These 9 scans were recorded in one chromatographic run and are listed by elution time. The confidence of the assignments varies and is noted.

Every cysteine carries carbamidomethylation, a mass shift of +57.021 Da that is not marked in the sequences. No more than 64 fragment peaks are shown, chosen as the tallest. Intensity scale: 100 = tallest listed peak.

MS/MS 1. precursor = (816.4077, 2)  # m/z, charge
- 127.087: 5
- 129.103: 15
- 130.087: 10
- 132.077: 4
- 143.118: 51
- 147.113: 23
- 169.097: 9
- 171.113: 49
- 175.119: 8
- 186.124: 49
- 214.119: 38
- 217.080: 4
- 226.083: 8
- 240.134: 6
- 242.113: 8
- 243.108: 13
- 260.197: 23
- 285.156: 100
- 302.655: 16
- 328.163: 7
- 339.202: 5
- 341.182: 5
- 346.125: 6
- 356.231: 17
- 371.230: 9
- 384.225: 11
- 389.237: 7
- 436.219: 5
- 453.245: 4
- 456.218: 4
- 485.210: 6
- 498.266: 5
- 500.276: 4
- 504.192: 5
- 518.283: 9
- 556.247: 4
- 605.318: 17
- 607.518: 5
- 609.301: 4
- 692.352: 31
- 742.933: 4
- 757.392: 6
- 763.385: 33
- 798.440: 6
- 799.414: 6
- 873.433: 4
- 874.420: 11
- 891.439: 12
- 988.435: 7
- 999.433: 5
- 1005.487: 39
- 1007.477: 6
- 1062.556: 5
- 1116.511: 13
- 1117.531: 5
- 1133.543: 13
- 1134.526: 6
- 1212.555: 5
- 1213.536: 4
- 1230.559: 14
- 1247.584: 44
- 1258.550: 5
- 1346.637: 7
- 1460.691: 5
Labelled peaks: none
Possible sequences: none found

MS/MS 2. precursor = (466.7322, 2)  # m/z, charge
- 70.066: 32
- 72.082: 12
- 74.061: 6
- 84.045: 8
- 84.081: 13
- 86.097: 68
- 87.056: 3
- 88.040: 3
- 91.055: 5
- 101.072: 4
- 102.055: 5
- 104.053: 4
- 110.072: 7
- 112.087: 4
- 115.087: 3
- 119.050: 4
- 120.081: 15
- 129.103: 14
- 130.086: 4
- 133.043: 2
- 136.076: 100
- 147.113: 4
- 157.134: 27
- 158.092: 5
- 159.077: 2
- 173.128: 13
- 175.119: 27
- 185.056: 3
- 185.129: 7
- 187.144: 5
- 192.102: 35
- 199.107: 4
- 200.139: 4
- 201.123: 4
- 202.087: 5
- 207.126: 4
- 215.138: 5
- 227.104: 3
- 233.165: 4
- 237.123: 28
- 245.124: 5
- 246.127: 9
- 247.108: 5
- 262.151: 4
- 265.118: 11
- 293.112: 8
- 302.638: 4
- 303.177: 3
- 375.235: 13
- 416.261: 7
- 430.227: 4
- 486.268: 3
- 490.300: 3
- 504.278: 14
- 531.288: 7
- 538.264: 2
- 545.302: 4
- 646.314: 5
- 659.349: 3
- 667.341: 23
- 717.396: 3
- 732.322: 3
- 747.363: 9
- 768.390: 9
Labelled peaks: y1 175.12, y2 262.15, y3 375.24, y4 504.28, y5 667.34, y6 768.39, b2 265.12, y1-NH3 158.09, y2-NH3 245.12, y4-H2O 486.27, b2-H2O 247.11, a2 237.12, internal-IS-CO 173.13, internal-IS 201.12, internal-YE 293.11, imm T 74.06, imm E-H2O 84.05, imm L/I 86.10, imm E 102.06, imm R-NH3 112.09, imm Y 136.08
Possible sequences:
1. YTYEISR isolated at M+1	90%
PTMs: none; Formula: C42H62N10O14

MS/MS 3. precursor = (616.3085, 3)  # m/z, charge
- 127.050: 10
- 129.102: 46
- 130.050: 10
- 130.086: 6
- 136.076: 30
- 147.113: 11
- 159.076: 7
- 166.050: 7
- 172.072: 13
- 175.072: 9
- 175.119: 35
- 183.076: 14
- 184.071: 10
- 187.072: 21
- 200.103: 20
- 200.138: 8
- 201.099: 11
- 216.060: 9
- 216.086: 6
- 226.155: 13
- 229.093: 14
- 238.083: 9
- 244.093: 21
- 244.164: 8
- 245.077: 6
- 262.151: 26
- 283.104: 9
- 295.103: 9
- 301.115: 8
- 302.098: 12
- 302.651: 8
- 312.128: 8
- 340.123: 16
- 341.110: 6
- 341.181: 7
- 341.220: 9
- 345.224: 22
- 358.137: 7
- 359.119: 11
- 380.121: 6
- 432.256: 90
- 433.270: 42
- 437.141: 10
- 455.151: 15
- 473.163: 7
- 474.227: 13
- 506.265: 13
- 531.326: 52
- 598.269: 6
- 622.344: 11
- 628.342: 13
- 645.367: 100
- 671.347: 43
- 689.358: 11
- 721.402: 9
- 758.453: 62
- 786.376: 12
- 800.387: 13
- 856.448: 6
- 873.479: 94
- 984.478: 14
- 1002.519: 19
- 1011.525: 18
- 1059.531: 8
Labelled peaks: none
Possible sequences: unidentified
A peptide near this m/z would explain some peaks: GGGGEDLNVSGIR, 2+, precursor 615.81. Ions: b3 172.07, y1 175.12, b4 229.09, y3 345.22, b5 358.14, y4 432.26, b6 473.16, y5 531.33, y6 645.37, y7 758.45, y8 873.48, y9 1002.52

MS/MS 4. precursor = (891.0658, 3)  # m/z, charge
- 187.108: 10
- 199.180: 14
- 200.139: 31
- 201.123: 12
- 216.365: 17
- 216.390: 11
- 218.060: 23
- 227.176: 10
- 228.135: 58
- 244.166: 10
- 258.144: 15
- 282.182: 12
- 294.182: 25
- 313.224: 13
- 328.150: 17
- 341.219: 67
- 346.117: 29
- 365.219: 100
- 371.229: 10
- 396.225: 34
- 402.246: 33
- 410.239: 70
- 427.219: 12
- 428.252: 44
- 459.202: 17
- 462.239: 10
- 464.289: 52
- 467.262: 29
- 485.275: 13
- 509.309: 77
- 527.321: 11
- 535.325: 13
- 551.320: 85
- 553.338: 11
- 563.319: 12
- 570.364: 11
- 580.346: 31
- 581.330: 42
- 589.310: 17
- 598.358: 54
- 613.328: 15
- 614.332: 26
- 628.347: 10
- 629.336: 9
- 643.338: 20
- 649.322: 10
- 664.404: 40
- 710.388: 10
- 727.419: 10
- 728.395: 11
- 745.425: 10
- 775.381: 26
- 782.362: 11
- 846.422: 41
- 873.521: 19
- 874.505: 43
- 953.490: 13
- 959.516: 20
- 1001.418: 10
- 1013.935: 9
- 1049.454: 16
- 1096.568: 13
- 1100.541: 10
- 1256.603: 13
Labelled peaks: none
Possible sequences: unassigned

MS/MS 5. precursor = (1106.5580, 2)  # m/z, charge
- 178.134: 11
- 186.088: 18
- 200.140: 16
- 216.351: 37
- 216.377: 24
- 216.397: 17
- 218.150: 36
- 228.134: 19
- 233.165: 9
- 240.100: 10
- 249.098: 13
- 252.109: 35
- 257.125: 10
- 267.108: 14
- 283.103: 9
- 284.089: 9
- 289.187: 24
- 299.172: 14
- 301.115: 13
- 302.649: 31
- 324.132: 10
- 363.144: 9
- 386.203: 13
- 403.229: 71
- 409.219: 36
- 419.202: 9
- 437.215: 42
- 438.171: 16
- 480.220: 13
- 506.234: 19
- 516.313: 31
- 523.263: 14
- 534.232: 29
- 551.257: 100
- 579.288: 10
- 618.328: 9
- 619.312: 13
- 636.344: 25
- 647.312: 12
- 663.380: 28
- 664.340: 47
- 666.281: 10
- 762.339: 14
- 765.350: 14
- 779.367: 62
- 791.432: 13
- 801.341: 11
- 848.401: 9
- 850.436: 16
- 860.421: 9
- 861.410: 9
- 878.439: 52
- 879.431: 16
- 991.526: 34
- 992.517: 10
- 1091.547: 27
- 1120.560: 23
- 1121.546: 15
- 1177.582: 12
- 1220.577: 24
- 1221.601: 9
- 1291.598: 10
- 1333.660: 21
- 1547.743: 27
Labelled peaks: none
Possible sequences: unassigned

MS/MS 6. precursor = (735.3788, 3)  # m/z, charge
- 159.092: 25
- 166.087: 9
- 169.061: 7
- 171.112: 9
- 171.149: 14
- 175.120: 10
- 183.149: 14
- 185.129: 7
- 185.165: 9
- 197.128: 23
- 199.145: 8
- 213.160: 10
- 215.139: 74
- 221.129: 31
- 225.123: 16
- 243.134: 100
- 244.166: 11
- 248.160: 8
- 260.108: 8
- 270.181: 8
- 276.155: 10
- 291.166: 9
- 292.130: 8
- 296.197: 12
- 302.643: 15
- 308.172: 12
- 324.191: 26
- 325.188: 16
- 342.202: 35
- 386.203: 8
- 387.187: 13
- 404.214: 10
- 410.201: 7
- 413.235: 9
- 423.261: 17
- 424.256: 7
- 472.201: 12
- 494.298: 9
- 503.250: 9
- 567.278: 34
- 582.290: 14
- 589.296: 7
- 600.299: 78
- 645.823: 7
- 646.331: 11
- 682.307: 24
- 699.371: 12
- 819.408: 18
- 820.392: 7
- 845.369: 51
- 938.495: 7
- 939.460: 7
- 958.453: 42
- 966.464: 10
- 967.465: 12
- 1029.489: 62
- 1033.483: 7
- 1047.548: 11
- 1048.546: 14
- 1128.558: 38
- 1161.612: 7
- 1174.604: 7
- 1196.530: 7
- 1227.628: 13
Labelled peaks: none
Possible sequences: unassigned

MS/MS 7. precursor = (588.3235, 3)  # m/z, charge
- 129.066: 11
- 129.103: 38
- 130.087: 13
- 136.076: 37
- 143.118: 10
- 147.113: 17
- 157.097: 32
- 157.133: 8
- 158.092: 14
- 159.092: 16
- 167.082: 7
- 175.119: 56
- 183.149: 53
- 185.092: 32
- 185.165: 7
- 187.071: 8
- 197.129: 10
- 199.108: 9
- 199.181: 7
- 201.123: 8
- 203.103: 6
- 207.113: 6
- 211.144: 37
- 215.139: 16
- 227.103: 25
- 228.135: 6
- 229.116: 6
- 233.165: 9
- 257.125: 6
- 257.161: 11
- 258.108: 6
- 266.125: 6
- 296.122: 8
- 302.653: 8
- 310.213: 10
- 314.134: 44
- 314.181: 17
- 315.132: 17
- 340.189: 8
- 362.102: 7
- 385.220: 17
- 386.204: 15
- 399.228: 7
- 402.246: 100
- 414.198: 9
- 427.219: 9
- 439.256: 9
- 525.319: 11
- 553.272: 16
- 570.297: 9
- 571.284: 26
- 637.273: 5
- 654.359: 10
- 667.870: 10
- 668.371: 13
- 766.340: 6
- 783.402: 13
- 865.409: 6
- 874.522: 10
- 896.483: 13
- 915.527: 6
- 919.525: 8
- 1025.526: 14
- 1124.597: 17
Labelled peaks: none
Possible sequences: unidentified

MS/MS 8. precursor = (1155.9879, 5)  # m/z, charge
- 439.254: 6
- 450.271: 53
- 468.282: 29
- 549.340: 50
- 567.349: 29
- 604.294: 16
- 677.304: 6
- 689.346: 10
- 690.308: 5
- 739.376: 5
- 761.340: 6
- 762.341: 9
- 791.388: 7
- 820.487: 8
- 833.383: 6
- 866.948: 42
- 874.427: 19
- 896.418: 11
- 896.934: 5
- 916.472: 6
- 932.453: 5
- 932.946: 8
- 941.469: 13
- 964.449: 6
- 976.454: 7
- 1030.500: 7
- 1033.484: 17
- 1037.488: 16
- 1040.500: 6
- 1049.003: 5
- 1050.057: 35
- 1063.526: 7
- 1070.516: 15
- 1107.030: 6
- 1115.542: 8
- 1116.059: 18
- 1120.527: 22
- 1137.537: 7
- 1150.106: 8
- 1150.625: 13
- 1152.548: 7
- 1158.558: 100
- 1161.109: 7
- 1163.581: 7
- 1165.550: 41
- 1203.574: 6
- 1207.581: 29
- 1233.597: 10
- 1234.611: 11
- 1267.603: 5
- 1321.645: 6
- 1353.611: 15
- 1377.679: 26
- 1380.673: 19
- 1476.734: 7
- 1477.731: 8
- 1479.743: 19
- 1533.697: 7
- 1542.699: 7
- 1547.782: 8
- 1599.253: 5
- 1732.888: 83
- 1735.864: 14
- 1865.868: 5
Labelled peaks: none
Possible sequences: no reliable match

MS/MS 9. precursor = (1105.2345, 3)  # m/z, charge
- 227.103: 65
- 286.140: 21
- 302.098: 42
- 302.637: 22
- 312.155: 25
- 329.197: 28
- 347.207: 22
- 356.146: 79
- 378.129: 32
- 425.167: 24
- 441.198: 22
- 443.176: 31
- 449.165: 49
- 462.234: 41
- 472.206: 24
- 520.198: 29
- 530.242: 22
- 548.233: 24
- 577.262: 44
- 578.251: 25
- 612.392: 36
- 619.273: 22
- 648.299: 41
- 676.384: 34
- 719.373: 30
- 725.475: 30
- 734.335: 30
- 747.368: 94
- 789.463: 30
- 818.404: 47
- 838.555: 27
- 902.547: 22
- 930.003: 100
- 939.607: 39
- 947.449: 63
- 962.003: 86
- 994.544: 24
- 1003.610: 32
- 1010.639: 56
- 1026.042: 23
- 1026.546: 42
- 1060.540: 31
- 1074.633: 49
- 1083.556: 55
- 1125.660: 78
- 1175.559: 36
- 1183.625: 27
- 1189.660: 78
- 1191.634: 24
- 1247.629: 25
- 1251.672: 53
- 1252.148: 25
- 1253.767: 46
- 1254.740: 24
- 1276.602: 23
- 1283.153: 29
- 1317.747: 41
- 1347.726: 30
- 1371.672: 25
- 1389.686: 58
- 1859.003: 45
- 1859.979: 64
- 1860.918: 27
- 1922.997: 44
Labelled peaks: none
Possible sequences: unidentified

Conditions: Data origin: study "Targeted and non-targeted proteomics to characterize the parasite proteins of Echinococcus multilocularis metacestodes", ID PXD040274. Sample source (organism): Echinococcus multilocularis. Conditions of this sample: material: metacestode vesicle tissue; method: nanoLC C18, Q Exactive, data-dependent label-free. The digestion used trypsin. Peptides were fragmented with HCD.